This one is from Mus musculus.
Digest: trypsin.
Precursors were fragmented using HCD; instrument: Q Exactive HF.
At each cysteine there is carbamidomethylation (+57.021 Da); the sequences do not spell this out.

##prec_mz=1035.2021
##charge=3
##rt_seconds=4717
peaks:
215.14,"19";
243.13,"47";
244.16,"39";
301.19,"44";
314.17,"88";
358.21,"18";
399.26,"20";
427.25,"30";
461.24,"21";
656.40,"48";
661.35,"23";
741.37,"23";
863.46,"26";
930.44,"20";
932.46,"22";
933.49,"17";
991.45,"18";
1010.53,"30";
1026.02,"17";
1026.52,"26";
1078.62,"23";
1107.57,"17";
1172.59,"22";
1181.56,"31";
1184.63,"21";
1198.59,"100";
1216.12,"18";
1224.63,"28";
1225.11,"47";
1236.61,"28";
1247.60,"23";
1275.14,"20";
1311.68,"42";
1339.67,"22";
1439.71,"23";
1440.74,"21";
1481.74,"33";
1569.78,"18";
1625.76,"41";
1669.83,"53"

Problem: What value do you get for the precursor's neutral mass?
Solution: Subtract 1.00728 from the m/z and multiply the result by 3: 3102.584 Da.

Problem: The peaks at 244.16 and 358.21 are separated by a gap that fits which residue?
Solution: The gap comes to 114.05. The residue that fits is asparagine (N), residue mass 114.04.

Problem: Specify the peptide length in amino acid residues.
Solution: A total of 28 residues.

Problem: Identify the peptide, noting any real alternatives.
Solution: LEALKTPGTWSHITEQIGMFSFTGLNPK
Probability correct: 99%
Could also be: n/a

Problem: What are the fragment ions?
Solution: 244.16 = y2, 358.21 = y3, 863.46 = y8, 1010.53 = y9, 1198.59 = y11, 1311.68 = y12, 1439.71 = y13, 1669.83 = y15, 1275.14 = y23^2, 243.13 = b2, 314.17 = b3, 427.25 = b4, 656.40 = b6, 1184.63 = b11, 661.35 = b12^2, 1181.56 = y11-NH3, 215.14 = a2, 399.26 = a4

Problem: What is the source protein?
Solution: Aspartate aminotransferase, cytoplasmic (Got1, P05201), residues 342 to 369.

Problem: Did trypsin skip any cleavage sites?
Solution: The sequence shows 1: after K5.